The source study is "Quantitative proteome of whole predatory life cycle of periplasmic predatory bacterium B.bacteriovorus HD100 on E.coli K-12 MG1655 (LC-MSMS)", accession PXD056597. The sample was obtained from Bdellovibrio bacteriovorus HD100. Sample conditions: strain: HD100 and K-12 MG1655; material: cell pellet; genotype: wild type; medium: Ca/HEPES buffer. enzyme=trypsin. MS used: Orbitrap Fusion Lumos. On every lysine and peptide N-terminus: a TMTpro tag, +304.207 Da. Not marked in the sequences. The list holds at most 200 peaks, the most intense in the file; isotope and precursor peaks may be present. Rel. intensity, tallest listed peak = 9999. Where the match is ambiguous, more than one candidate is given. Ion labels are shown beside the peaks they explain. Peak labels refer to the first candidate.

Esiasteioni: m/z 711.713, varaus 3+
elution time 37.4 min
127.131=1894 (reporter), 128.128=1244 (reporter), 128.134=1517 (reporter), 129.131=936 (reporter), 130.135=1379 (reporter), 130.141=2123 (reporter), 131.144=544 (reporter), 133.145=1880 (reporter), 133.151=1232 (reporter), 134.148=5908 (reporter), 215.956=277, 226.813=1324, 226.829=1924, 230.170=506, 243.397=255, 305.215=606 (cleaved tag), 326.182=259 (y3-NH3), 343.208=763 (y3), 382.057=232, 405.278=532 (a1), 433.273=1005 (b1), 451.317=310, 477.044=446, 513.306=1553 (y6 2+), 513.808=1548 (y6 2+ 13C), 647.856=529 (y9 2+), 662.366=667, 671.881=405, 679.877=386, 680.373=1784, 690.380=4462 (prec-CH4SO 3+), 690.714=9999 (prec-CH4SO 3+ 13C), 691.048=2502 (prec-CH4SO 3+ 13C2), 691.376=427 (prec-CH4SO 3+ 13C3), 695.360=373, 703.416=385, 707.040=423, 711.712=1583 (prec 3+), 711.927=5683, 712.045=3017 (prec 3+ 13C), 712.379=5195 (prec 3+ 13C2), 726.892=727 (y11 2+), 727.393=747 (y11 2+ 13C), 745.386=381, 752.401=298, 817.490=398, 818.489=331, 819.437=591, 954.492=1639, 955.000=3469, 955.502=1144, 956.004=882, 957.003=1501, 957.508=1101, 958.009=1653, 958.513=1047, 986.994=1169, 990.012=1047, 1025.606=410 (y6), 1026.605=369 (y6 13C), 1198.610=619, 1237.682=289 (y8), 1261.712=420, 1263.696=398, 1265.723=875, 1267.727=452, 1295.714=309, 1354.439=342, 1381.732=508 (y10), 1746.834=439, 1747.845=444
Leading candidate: QM(+15.99)TASGPDYSKPAR (strong)
PTMs: oxidation on M2
Molecular formula: C79[13C]14H151N21[15N]4O29S
Monoisotopic mass: 2132.1181 Da
Cleavages seen: 7 of 13
Source protein: Prepilin-type N-terminal cleavage/methylation domain-containing protein (Bd2724, Q6MJP6)
Protein positions: 187-200
Protein's organism: Bdellovibrio bacteriovorus
Neutral mass: 2132.117 Da